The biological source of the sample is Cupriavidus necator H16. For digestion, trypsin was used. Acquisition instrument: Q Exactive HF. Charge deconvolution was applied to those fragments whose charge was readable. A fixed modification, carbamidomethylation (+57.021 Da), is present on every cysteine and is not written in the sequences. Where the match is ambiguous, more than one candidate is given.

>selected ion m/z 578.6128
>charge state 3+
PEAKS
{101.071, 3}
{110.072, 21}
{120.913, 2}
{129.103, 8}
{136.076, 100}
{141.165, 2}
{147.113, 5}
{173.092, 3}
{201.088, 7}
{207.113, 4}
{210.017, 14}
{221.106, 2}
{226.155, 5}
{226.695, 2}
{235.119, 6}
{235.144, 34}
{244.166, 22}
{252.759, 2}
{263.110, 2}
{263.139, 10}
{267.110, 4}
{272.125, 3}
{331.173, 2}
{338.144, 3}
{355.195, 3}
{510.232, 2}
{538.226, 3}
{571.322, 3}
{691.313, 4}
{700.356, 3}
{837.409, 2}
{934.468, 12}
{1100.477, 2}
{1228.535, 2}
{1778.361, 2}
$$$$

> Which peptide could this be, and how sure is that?
VYAEAEHPHEAQQPK
Match confidence: 99%
Lower-ranked matches: none

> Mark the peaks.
{"imm Q": 101.07, "imm H": 110.07, "y1-18": 129.10, "imm Y": 136.08, "y1": 147.11, "int AE-28": 173.09, "int AE": 201.09, "y2-18": 226.16, "int HP": 235.12, "a2": 235.14, "y2": 244.17, "b2": 263.14, "int EH": 267.11, "int AEA": 272.13, "int AEH": 338.14, "y3-17": 355.20, "y5": 571.32, "int PHEAQQ": 691.31, "y6": 700.36, "y8": 934.47}

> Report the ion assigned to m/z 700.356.
You are looking at y6 at m/z 700.356, which corresponds to the last 6 residues (EAQQPK), charge 1+.

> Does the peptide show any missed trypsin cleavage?
It has none.